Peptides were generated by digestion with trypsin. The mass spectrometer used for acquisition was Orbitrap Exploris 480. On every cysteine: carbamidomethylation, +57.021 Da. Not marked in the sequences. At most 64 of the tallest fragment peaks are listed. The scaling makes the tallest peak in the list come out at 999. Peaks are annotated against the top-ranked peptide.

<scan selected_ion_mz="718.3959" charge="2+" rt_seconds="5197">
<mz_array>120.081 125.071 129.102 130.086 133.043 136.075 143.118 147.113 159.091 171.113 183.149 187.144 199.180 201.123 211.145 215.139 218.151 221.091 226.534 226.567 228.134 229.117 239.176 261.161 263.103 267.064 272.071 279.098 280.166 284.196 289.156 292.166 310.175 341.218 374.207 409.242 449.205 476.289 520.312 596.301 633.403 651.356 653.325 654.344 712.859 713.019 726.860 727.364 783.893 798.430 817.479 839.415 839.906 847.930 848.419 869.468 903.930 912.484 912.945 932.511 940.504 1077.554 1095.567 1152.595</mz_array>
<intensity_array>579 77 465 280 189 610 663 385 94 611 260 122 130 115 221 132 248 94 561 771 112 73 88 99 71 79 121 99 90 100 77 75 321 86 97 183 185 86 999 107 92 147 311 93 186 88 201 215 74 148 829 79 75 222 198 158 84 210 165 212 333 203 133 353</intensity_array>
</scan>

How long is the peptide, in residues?
13 amino acid residues.

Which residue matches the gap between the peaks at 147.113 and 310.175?
The spacing comes out at 163.062. That corresponds to tyrosine (Y), residue mass 163.063.

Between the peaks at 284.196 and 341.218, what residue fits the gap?
Observed difference: 57.022. Matching residue: glycine (G). Residue mass: 57.021.

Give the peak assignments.
| m/z | ion |
|---|---|
| 147.113 | y1 +K |
| 310.175 | y2 +Y |
| 520.312 | y4 +PL |
| 817.479 | y7 +PSL |
| 409.242 | y7++ |
| 932.511 | y8 +D |
| 1095.567 | y9 +Y |
| 1152.595 | y10 +G |
| 171.113 | b2 +GL |
| 284.196 | b3 +L |
| 341.218 | b4 +G |
| 129.102 | y1-H2O |
| 130.086 | y1-NH3 |
| 292.166 | y2-H2O |
| 1077.554 | y9-H2O |
| 143.118 | a2 |
| 183.149 | int. LP-CO |
| 201.123 | int. SL |
| 211.145 | int. LP |
| 221.091 | int. GY |
| 279.098 | int. YD |
| 374.207 | int. PLY |
| 449.205 | int. LGYD |
| 136.075 | immonium Y |

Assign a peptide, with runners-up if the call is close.
GLLGYDPSLPLYK (99%)

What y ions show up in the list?
y1, y2, y4, y7, y8, y9 and y10.